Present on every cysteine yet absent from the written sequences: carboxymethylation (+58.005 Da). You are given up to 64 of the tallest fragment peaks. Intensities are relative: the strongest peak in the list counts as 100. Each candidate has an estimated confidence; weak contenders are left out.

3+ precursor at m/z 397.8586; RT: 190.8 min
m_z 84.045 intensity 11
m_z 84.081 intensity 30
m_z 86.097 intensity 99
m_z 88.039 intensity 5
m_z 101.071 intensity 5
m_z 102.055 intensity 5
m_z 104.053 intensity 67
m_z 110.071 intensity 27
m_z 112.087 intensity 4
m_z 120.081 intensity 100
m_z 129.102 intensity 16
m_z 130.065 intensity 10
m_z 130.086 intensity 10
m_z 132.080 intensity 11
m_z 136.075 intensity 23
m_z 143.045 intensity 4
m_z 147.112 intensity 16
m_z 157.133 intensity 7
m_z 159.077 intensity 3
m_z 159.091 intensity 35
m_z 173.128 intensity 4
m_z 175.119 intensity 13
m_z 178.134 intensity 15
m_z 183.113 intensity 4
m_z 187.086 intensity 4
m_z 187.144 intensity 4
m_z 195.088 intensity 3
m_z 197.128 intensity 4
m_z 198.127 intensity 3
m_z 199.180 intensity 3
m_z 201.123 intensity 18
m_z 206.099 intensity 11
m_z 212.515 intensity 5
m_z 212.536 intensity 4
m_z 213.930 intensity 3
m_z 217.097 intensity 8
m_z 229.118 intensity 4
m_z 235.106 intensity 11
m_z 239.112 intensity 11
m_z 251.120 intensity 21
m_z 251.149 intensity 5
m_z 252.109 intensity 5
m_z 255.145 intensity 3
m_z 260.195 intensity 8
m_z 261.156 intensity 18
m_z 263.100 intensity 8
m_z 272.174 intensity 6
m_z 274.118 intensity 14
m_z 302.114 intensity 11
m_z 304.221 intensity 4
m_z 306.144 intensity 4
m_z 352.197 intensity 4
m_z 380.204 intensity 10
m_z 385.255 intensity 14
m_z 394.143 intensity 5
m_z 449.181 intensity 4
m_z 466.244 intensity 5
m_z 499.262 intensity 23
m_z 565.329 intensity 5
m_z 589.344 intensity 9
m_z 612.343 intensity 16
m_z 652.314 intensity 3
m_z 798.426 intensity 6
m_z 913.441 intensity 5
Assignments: y1 = 147.112, y2 = 261.156, y4 = 499.262, y5 = 612.343, y6 = 798.426, b3 = 394.143, y1-18 = 129.102, y1-17 = 130.086, y3-18 = 380.204, a2 = 251.120, FD-28 internal = 235.106, TH internal = 239.112, HN internal = 252.109, FD internal = 263.100, DW-28 internal = 274.118, DW internal = 302.114, ITH internal = 352.197, FDW internal = 449.181, ITHN internal = 466.244, imm. K-17 = 84.081, imm. L/I = 86.097, imm. D = 88.039, imm. M = 104.053, imm. H = 110.071, imm. F = 120.081, imm. W = 159.091
Possible peptides:
* MFDWITHNK [0.99]
Molecular formula: C55H78N14O14S | Calculated mass: 1190.5543 Da | Share of listed intensity explained: 69% | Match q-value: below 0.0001

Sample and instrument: The study's record names Callithrix jacchus and Mus musculus. Postsynaptic density purified by differential and sucrose gradient centrifugation; reduction, carboxymethylation, desalting, trypsin digestion; nano-LC C18 250 min gradient on Q Exactive HF-X, positive mode, top-10 data-dependent acquisition, label-free quantification. Experimental condition: health: normal; time: adult; extract: postsynaptic density fraction. Proteolytic enzyme: trypsin. Peptides were fragmented with HCD and the spectra were recorded on Q Exactive HF-X.